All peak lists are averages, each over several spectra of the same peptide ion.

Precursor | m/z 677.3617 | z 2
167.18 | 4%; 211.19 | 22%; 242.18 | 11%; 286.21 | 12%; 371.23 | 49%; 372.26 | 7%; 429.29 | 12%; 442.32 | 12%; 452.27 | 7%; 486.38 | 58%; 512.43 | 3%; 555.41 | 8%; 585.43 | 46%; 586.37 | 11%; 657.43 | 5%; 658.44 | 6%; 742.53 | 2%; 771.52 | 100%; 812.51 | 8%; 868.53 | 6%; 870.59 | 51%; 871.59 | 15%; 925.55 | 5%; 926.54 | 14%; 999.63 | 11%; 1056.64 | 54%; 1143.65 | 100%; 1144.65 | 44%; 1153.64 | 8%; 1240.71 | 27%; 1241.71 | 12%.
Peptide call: IPSGEVWVGNPAK (secure)
PTMs: none
Intensity explained: 80%
Cleavages seen: 9 of 12
Stretches of unproven order: N10-K13
Identified fragments: 211.19 b2, 429.29 y4, 486.38 y5, 555.41 a6, 585.43 y6, 586.37 y6 iso1, 771.52 y7, 868.53 b8, 870.59 y8, 871.59 y8 iso1, 925.55 b9, 999.63 y9, 1056.64 y10, 1143.65 y11, 1144.65 y11 iso1, 1240.71 y12, 1241.71 y12 iso1

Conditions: In terms of species, the sample is from Zea mays. Fragmentation mode: HCD. Fragment tolerance: 0.5 m/z.